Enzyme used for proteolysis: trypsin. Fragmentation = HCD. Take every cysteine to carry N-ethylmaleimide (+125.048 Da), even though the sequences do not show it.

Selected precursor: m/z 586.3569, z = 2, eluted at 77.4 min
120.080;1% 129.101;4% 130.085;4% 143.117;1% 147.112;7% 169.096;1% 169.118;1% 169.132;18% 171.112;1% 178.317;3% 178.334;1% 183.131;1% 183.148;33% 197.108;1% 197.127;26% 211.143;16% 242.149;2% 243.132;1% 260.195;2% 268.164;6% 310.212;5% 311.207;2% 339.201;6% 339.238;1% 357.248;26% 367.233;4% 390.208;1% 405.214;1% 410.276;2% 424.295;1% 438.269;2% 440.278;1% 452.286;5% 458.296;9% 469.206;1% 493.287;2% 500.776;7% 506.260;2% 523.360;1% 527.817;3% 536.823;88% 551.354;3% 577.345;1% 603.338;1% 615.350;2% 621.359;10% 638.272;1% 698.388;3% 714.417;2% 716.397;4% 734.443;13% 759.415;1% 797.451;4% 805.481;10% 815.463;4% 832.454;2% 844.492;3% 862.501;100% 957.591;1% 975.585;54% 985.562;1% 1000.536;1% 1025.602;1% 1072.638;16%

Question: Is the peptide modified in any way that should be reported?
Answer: The answer is no.

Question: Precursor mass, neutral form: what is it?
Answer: The value is 1170.699 Da, the product of (m/z − 1.00728) and 2.

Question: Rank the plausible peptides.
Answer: VPIGALYTPLK, 0.99

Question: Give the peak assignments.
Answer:
y1-H2O 129.101
y1-NH3 130.085
internal-IG-CO 143.117
y1 147.112
a2 169.132
internal-IG 171.112
internal-PI-CO 183.148
b2 197.127
internal-PI 211.143
internal-IGA 242.149
y2 260.195
internal-PIG 268.164
b3 310.212
internal-PIGA 339.201
y3-H2O 339.238
y3 357.248
b4 367.233
internal-GALY 405.214
a5 410.276
b5 438.269
internal-PIGAL 452.286
y4 458.296
a6 523.360
y10-H2O^2+ 527.817
y10^2+ 536.823
b6 551.354
precursor-H2O^2+ 577.345
internal-PIGALY 615.350
y5 621.359
b7 714.417
y6 734.443
b8-H2O 797.451
y7 805.481
b8 815.463
y8-H2O 844.492
y8 862.501
y9 975.585
b10 1025.602
y10 1072.638

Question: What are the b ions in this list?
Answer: b2, b3, b4, b5, b6, b7, b8 and b10.